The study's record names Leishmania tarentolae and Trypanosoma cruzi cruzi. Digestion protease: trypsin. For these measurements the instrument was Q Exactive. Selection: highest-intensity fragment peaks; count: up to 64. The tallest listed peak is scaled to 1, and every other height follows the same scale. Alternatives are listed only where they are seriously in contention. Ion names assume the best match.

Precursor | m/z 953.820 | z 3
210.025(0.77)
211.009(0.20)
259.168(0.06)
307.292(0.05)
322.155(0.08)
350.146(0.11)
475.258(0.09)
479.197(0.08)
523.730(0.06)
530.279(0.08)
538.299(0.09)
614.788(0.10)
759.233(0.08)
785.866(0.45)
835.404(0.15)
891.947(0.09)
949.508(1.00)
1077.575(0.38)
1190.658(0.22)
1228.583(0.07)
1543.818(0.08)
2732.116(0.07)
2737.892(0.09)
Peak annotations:
538.299,y4+
949.508,y8+
475.258,y8++
1077.575,y9+
1190.658,y10+
350.146,b2+
479.197,b3+
1228.583,b9+
614.788,b9++
785.866,b12++
835.404,b13++
891.947,b14++
530.279,y9-H2O++
322.155,a2+
First choice: YWEIIRDHDVQDVLQPSNLVTYR
Assignment confidence: fairly high, 90%
Mods: none
Chemical formula: C129H195N35O39
Calculated monoisotopic mass: 2858.4351 Da
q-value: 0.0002
Neutral mass: 2858.438 Da
Order taken from the database: Y1-W2, I4-D9, V10-D12, P16-L19, V20-R23